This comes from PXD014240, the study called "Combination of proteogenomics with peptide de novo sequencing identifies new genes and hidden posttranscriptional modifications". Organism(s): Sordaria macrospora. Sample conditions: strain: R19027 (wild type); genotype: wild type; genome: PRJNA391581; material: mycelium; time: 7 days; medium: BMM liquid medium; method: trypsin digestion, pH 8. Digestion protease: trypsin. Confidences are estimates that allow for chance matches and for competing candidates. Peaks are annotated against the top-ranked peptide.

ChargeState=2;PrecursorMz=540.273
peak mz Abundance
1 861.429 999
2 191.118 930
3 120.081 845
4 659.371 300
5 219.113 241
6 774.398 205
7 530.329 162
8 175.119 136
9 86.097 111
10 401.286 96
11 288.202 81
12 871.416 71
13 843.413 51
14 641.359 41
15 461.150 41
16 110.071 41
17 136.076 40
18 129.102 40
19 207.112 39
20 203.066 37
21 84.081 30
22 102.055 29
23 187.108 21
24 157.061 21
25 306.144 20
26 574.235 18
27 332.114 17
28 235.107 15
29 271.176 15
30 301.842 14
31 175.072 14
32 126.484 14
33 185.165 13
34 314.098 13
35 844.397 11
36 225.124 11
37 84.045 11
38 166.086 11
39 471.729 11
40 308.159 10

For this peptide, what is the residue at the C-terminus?
Arginine, symbol R.

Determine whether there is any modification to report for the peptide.
Nope.

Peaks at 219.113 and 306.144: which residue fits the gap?
The difference is 87.031, which corresponds to serine (S), residue mass 87.032.

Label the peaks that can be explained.
175.119: y1 +R | 288.202: y2 +I | 401.286: y3 +I | 530.329: y4 +E | 659.371: y5 +E | 774.398: y6 +D | 861.429: y7 +S | 219.113: b2 +AF | 306.144: b3 +S | 271.176: y2-NH3 | 641.359: y5-H2O | 843.413: y7-H2O | 844.397: y7-NH3 | 191.118: a2 | 175.072: SD-CO internal | 203.066: SD internal | 207.112: FS-CO internal | 235.107: FS internal | 461.150: SDEE internal | 84.045: E-H2O immonium | 86.097: L/I immonium | 102.055: E immonium | 120.081: F immonium

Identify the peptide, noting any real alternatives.
AFSDEEIIR
Certainty: 99%

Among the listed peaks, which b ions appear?
b2 and b3.

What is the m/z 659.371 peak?
m/z 659.371, ion y5, the last 5 residues (EEIIR), charge 1+.

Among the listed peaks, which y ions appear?
y1, y2, y3, y4, y5, y6 and y7.

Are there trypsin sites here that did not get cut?
The peptide contains none.